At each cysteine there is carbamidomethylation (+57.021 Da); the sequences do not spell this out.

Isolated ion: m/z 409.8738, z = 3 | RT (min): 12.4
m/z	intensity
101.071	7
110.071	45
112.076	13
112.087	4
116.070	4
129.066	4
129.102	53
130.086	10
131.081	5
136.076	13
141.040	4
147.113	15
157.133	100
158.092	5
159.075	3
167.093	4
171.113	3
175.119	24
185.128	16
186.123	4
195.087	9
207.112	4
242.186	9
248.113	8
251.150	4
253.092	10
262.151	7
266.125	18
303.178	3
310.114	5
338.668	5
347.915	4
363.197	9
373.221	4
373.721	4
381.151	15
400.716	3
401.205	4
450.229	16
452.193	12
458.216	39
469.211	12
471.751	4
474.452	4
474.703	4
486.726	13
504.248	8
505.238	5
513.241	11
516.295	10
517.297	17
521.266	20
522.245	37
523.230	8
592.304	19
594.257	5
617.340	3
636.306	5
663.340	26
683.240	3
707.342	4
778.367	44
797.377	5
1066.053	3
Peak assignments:
101.07	internal AG-CO
110.07	Imm-H
112.09	Imm-R-NH3
129.07	internal AG
131.08	internal AS-CO
157.13	a2
158.09	y1-NH3
159.08	internal AS
167.09	internal GH-CO
175.12	y1
185.13	b2
195.09	internal GH
253.09	internal HD
262.15	y2
266.13	internal AGH
310.11	internal GHD
363.20	y3
381.15	internal AGHD
450.23	y4
458.22	y9++
486.73	y10++
513.24	y11-H2O++
521.27	y5
522.25	y11++
592.30	y6
636.31	b7
663.34	y7
707.34	b8
778.37	y8
Peptide call: AIAGHDAAASTSR - 99%
Mods: none; Chemical formula: C49H82N18O19; Monoisotopic mass: 1226.6004 Da; Explained intensity: 66%; Bonds covered: 11 of 12; Precursor neutral mass: 1226.600 Da; Order taken from the database: A1-I2

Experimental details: Source organism: Marchantia polymorpha. Experimental condition: run type: fraction series; material: thallus with rhizoids; pooled conditions: Tak-1, Tak-2, Mpfer-1, Mpmri-1; extract: strong cation exchange fractionation; fraction: SCX fraction 7. The enzyme used for digestion was trypsin. Instrument and fragmentation method: Q Exactive Plus, HCD.